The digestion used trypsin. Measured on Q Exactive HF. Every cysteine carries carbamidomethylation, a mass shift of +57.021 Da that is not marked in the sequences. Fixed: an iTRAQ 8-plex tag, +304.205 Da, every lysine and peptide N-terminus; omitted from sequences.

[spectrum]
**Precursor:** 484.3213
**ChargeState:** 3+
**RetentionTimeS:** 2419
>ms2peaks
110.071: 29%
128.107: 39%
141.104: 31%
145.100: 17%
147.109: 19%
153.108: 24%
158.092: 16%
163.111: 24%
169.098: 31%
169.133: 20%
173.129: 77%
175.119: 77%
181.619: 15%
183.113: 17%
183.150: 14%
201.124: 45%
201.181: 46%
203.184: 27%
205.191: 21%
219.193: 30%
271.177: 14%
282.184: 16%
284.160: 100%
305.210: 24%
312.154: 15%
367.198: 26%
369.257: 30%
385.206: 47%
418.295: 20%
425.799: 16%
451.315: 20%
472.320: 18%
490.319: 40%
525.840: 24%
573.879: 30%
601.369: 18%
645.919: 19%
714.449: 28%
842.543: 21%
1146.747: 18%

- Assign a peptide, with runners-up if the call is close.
  KLEALIR, probability 98%

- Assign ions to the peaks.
  175.119 = y1 | 490.319 = b3 2+ | 573.879 = b5-NH3 2+ | 369.257 = b1 2+ | 714.449 = y6 | 525.840 = b4 2+ | 305.210 = whole tag | 472.320 = y4 | 1146.747 = b5-NH3 | 601.369 = y5 | 158.092 = y1-NH3 | 425.799 = b2 2+ | 271.177 = y2-NH3

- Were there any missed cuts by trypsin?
  1: after K1.

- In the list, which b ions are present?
  b1, b2, b3 and b4.